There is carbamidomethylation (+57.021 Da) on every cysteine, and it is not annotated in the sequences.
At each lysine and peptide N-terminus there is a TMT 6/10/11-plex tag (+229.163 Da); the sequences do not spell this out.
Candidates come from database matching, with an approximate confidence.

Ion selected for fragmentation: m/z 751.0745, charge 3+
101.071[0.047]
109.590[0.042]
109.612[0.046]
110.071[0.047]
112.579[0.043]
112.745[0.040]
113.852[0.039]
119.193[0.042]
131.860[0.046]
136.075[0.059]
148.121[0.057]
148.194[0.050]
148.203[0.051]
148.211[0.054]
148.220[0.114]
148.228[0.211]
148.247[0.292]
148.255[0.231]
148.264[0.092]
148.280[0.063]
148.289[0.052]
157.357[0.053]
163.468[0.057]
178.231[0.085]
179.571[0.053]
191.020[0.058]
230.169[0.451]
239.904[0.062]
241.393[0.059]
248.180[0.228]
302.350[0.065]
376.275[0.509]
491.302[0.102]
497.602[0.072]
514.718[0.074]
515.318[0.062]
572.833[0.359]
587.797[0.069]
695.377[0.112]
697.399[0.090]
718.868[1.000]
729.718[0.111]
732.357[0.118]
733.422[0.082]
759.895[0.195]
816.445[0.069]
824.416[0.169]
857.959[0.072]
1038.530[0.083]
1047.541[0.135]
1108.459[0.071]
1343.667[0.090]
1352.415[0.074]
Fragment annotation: 230.169 is intact tag; 376.275 is y1; 491.302 is y2; 515.318 is b5++; 572.833 is b6++; 695.377 is b8++; 733.422 is y4; 759.895 is b9++; 824.416 is b10++
Matches:
1) KEAELDMNEELDK | 99%
Molecular formula: C88[13C]12H166N19[15N]3O33S
Calculated mass: 2250.2022 Da
Error: -0.2 ppm
Matched intensity: 31%
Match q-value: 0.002
Organism: Felis catus
Observed mass: 2250.202 Da

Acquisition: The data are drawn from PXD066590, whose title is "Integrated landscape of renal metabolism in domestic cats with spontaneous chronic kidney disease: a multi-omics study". This sample is of Felis catus origin. Recorded for this sample: material: kidney cortex. The proteins were cleaved with trypsin. Measured on Orbitrap Fusion Lumos.